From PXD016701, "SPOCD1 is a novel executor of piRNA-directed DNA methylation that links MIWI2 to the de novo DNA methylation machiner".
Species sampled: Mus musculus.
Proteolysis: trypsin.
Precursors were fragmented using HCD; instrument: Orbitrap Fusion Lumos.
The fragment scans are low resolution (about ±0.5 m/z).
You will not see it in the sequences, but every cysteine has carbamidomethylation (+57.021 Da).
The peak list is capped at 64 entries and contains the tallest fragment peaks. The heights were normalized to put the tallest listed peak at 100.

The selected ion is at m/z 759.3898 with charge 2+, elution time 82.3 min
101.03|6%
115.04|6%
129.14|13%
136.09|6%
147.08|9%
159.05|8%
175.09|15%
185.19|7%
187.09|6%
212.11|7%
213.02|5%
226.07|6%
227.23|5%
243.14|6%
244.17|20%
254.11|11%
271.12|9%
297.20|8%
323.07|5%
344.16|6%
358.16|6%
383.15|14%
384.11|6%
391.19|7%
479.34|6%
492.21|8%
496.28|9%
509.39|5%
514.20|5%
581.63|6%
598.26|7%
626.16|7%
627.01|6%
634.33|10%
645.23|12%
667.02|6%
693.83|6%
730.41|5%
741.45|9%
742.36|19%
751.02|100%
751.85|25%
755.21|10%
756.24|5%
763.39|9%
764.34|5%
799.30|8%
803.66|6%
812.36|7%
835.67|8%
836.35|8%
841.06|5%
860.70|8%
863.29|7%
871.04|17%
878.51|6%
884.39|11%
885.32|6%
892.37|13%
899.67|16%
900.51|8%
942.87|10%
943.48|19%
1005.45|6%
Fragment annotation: 175.09: y1 +R; 634.33: y5; 763.39: y6 +E; 892.37: y7 +E; 1005.45: y8 +L; 271.12: b2 +NR; 884.39: b7; 358.16: y3-NH3; 254.11: b2-NH3; 383.15: b3-NH3; 496.28: b4-NH3; 243.14: a2; 598.26: a5; 764.34: y6 M+1; 885.32: b7 M+1
Best candidate: NRELLEEMQSLR, firm
Modified residues: none
Explained intensity: 21%
Backbone bonds with an ion: 6 of 11
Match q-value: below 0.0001
Source protein: Serine/threonine-protein kinase MRCK beta (Cdc42bpb, Q7TT50)
Position in protein: 918-929
Taxon: Mus musculus
Neutral mass: 1516.765 Da